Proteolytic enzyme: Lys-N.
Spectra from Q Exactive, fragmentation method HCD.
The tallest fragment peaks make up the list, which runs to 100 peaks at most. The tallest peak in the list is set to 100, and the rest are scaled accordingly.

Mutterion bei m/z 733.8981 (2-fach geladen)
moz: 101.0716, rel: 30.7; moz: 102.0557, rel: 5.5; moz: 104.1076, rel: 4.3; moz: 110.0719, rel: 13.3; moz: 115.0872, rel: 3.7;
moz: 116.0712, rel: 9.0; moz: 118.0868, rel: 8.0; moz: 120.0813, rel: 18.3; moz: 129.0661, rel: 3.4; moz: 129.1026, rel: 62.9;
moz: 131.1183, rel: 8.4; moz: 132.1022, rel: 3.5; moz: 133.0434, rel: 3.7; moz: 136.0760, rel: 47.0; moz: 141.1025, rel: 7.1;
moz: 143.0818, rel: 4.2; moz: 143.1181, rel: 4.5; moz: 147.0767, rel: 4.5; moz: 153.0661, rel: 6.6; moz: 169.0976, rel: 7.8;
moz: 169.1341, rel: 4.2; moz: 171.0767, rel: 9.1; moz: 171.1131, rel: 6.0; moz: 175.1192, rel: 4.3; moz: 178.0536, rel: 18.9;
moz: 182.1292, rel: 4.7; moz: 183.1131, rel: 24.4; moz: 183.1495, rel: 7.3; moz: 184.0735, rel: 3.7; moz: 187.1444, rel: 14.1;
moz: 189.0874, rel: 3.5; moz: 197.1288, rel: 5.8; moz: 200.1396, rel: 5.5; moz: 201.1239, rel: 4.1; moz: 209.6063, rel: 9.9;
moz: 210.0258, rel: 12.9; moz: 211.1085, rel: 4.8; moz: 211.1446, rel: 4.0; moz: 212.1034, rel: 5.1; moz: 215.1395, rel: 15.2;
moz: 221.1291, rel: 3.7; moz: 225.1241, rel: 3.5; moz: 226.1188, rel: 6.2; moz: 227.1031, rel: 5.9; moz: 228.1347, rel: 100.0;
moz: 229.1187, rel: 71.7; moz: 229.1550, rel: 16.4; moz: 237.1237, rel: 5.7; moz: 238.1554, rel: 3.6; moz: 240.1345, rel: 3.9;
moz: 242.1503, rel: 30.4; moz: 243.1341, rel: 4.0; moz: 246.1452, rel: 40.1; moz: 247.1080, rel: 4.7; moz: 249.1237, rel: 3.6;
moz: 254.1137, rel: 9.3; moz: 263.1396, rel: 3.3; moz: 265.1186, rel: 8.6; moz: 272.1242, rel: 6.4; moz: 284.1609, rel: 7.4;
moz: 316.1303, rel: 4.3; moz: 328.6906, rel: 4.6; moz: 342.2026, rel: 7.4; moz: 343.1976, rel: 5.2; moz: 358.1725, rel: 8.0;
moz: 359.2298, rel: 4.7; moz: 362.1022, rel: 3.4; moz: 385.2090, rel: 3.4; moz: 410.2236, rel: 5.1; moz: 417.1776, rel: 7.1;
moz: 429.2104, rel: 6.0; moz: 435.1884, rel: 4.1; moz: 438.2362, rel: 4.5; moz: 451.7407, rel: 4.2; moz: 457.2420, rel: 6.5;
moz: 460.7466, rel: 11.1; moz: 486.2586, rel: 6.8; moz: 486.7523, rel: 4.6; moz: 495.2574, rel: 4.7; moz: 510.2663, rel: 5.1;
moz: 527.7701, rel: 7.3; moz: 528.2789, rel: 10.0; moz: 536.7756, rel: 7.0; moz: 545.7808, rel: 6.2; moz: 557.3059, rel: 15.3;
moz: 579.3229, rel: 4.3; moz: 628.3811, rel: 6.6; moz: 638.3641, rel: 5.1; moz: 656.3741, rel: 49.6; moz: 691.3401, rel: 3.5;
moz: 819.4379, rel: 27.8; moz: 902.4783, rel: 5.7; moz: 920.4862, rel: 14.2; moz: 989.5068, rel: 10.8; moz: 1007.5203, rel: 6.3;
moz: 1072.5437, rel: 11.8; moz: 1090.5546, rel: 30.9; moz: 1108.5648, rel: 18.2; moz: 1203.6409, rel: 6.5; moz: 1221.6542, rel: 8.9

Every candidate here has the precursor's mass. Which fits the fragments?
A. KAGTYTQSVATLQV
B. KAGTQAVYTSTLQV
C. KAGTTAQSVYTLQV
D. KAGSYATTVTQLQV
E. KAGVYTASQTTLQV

KAGTQAVYTSTLQV, choice B.

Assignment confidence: 0.99
Fragment matches: 101.0716: imm. Q, 118.0868: y1, 129.0661: internal-AG, 136.0760: imm. Y, 143.1181: internal-AV-28, 171.0767: internal-TS-18, 171.1131: internal-AV, 182.1292: b2-18, 183.1131: b2-17, 187.1444: internal-TL-28, 189.0874: internal-TS, 197.1288: internal-TL-18, 200.1396: b2, 215.1395: internal-TL, 228.1347: y2-18, 229.1187: y2-17, 237.1237: internal-YT-28, 240.1345: b3-17, 242.1503: internal-LQ, 246.1452: y2, 247.1080: internal-YT-18, 263.1396: internal-VY, 265.1186: internal-YT, 328.6906: b7(2+), 342.2026: y3-17, 343.1976: internal-TLQ, 358.1725: internal-AGTQ, 359.2298: y3, 410.2236: b8(2+), 451.7407: b9-18(2+), 460.7466: b9(2+), 495.2574: b10-18(2+), 545.7808: b11-18(2+), 557.3059: b6, 628.3811: a7, 638.3641: b7-18, 656.3741: b7, 819.4379: b8, 902.4783: b9-18, 920.4862: b9, 989.5068: b10-18, 1007.5203: b10, 1090.5546: b11-18, 1108.5648: b11, 1203.6409: b12-18, 1221.6542: b12